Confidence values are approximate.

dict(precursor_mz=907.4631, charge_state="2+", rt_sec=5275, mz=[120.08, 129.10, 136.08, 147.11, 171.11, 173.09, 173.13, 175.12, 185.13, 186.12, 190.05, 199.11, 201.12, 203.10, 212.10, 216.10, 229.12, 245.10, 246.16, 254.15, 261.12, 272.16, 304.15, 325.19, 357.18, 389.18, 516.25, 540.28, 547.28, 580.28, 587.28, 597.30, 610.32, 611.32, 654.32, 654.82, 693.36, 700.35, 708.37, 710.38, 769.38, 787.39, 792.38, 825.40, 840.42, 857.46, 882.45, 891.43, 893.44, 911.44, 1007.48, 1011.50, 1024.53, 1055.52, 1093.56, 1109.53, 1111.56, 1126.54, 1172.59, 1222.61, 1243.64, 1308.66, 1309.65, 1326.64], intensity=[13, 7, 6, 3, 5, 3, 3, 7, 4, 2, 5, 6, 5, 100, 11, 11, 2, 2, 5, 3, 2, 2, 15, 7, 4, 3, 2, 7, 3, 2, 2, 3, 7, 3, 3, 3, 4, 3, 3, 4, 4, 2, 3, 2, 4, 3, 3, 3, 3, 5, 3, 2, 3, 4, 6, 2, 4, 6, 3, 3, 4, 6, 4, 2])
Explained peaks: 171.11 int(LG) | 173.09 int(AT) | 173.13 int(LS-CO) | 185.13 int(AL) | 199.11 int(TP) | 201.12 int(LS) | 203.10 y2 | 212.10 int(NP) | 216.10 b2 | 229.12 int(LD) | 254.15 int(ALS-H2O) | 272.16 int(ALS) | 304.15 y3 | 325.19 int(PNL) | 357.18 y4-H2O | 540.28 b5 | 580.28 b6-NH3 | 597.30 b6 | 610.32 int(PNLGLD) | 693.36 b7-NH3 | 710.38 b7 | 825.40 b8 | 1055.52 b10 | 1109.53 b11-NH3 | 1126.54 b11 | 1222.61 b12-NH3 | 1308.66 b13-H2O | 1309.65 b13-NH3 | 1326.64 b13
Likeliest peptide: TNPNLGLDTEALSLATPS 0.99
Modified residues: none | Formula: C77H128N20O30 | Calculated monoisotopic mass: 1812.9105 Da | Precursor error: +0.6 ppm | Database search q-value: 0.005 | Termini: one end was not made by the enzyme

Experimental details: Experimental condition: organism: Undaria pinnatifida; medium: Provasoli enriched seawater; extract: acid-extracted histones, in-gel trypsin digest; method: Orbitrap Astral, data-dependent acquisition. Peptides were produced with trypsin as the protease. Fragmentation was carried out by HCD.